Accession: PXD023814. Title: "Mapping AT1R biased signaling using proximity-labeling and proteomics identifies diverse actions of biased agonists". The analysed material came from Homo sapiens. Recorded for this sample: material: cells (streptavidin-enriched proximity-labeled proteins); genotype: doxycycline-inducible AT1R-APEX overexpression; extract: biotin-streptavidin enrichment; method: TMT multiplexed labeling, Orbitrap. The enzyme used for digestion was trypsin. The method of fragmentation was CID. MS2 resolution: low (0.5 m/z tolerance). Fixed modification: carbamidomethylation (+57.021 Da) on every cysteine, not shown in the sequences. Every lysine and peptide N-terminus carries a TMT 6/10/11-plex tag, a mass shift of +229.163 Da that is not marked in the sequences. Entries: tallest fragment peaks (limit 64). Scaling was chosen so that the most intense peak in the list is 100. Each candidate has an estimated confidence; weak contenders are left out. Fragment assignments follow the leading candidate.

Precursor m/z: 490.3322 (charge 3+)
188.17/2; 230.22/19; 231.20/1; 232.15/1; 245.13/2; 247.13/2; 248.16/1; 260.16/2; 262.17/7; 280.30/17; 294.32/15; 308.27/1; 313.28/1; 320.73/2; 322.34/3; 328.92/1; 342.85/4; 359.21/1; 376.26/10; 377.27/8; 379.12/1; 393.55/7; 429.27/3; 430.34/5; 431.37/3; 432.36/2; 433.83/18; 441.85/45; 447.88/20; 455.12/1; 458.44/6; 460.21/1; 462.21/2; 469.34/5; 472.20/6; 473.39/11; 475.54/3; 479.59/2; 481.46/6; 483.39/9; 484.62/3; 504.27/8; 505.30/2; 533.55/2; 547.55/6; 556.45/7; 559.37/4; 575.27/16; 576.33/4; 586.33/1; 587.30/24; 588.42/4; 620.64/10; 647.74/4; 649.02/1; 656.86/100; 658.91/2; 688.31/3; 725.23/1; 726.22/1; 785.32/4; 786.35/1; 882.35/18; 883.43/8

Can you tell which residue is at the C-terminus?
That is lysine (K).

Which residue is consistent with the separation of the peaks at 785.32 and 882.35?
Difference 97.03, in line with proline (P) (residue mass 97.05).

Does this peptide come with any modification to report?
No, nothing to report.

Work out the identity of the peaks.
376.26: y1 +K; 504.27: y2 +Q; 575.27: y3 +A; 688.31: y4 +L; 785.32: y5 +P; 882.35: y6 +P; 441.85: y6(2+); 587.30: b1 +K; 294.32: b1(2+); 342.85: b2(2+) +P; 447.88: b4(2+) +PL; 483.39: b5(2+) +A; 559.37: a1; 505.30: y2 iso1; 576.33: y3 iso1; 588.42: b1 iso1; 786.35: y5 iso1; 883.43: y6 iso1

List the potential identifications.
* KPPLAQK [very high, 99%]

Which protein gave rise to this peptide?
Huntingtin-interacting protein 1-related protein (HIP1R, O75146), residues 1037 to 1043.